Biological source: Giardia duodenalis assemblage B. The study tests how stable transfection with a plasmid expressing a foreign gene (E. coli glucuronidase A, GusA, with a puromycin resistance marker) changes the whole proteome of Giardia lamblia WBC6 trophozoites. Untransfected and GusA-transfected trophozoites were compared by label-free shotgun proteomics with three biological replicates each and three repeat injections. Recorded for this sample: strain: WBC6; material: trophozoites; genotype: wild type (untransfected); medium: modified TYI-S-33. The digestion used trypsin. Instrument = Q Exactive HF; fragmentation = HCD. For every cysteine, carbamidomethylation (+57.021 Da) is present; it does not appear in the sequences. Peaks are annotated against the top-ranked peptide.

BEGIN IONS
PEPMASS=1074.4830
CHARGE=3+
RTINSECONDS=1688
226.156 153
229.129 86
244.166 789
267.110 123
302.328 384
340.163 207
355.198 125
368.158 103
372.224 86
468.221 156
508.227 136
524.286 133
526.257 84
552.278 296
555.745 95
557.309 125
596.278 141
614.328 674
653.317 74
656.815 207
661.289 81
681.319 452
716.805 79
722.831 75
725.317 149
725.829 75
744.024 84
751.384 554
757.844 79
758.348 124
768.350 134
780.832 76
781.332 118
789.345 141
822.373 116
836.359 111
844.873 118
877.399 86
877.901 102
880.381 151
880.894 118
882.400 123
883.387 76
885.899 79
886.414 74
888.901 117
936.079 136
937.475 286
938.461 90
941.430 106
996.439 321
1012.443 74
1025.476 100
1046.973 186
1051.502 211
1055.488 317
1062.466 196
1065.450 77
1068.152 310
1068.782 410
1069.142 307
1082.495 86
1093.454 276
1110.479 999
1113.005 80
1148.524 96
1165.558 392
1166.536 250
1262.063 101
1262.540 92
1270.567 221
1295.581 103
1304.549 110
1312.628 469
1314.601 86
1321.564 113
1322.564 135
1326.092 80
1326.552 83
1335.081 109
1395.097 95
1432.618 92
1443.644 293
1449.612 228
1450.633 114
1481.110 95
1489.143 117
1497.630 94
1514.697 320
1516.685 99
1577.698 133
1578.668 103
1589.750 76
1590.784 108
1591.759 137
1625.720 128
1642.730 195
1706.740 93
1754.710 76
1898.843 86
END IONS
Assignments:
244.17	y2+
372.22	y3+
557.31	y5+
614.33	y6+
751.38	y7+
937.48	y8+
1051.50	y9+
526.26	y9++
1165.56	y10+
1312.63	y11+
656.82	y11++
1443.64	y12+
1514.70	y13+
757.84	y13++
1642.73	y14+
885.90	y15++
1898.84	y16+
1055.49	y18++
1304.55	b22++
226.16	y2-H2O+
355.20	y3-NH3+
1148.52	y10-NH3+
1295.58	y11-NH3+
1625.72	y14-NH3+
877.40	y15-NH3++
941.43	y16-NH3++
1046.97	y18-NH3++
1326.09	y23-NH3++
781.33	b14-H2O++
880.89	b16-H2O++
1481.11	b26-NH3++
1068.78	p-NH3+++
340.16	int(PNQ)
468.22	int(PNQQ)
596.28	int(PNQQQ)
758.35	y13++ iso1
877.90	y15-NH3++ iso1
Candidate: ALTDH(+15.99)ESNNNPNQQQAMFNNWHGGQQPK
Confidence: high, 98%
Theoretical neutral mass: 3220.4129 Da